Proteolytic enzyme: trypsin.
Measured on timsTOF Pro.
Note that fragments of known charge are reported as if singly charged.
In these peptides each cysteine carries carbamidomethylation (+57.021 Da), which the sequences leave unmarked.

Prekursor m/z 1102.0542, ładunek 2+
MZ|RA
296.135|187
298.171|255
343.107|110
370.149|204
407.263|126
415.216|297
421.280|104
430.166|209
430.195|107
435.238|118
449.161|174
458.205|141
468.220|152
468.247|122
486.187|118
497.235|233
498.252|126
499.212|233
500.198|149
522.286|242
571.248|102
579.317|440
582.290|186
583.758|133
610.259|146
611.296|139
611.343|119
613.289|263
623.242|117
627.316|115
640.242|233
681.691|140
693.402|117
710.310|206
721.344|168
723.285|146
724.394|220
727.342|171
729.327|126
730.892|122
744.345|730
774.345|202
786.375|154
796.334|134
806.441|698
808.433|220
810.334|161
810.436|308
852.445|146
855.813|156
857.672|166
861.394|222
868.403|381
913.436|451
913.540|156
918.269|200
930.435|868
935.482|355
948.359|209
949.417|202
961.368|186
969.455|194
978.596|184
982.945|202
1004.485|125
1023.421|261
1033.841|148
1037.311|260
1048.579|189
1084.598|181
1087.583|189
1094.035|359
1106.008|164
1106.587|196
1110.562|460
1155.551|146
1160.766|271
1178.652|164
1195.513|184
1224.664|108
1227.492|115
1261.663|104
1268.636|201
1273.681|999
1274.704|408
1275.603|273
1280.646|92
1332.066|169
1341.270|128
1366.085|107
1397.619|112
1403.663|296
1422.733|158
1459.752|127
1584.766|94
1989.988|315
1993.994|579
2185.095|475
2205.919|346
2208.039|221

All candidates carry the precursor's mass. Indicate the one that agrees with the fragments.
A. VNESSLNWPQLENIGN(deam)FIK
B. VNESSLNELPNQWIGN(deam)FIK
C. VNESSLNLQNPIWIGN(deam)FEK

A, which is VNESSLNWPQLENIGN(deam)FIK. Totals of matched b and y ions: 14 for A, 7 for B and 4 for C.

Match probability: 90%
Ions assigned:
- 407.263: y3+
- 522.286: y4+
- 579.317: y5+
- 806.441: y7+
- 935.482: y8+
- 1048.579: y9+
- 1273.681: y11+
- 1459.752: y12+
- 1989.988: y17+
- 430.195: b4+
- 744.345: b7+
- 930.435: b8+
- 1155.551: b10+
- 1268.636: b11+
- 499.212: b5-H2O+
- 500.198: b5-NH3+
- 613.289: b6-NH3+
- 468.247: int PQLE
- 582.290: int PQLEN